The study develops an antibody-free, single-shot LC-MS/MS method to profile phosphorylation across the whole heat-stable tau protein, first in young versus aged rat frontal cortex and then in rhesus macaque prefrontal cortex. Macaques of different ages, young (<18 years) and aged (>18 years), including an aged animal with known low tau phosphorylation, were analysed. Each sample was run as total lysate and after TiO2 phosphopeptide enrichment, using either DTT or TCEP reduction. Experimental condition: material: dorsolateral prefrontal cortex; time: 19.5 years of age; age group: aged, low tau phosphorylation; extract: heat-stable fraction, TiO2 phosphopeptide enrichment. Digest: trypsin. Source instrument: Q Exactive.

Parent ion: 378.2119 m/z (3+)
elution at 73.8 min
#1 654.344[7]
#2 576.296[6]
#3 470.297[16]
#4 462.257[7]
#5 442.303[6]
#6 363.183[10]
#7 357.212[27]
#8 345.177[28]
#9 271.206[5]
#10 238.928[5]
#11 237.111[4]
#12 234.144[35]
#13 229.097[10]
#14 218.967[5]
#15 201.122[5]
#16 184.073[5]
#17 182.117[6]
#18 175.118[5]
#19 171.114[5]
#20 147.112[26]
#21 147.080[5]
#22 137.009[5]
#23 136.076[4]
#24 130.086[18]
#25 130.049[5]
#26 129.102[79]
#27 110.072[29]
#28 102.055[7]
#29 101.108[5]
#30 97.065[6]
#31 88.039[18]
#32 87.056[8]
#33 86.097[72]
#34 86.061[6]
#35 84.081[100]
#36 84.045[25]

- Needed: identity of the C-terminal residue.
  K = lysine.

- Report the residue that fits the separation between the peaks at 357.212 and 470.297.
  They sit 113.085 apart, and that matches leucine or isoleucine (L/I) (residue mass 113.084).

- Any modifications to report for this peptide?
  Yes - deamidation on Q8.

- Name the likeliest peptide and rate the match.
  1) KLDLSNVQ(+0.98)SK [90%]
2) KLDLSN(+0.98)VQSK [10%]
The doubt is over which residue is modified.

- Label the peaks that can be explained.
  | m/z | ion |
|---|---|
| 147.112 | y1+ |
| 234.144 | y2+ |
| 363.183 | y3+ |
| 462.257 | y4+ |
| 576.296 | y5+ |
| 357.212 | b3+ |
| 470.297 | b4+ |
| 129.102 | y1-H2O+ |
| 130.086 | y1-NH3+ |
| 345.177 | y3-H2O+ |
| 654.344 | b6-NH3+ |
| 101.108 | a1+ |
| 442.303 | a4+ |
| 201.122 | int(LS) |
| 84.081 | immonium K-NH3 |
| 86.097 | immonium L/I |
| 87.056 | immonium N |
| 88.039 | immonium D |

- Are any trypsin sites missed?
  The sequence shows 1: after K1.

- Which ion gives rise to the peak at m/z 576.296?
  mz=576.296; ion=y5+; description=the last 5 residues (NVQSK), charge 1+

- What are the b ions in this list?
  b3 and b4.

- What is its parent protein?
  Microtubule-associated protein tau (MAPT, P57786, Macaca mulatta), residues 299 to 308; the same sequence is also encoded elsewhere (other genes: 2).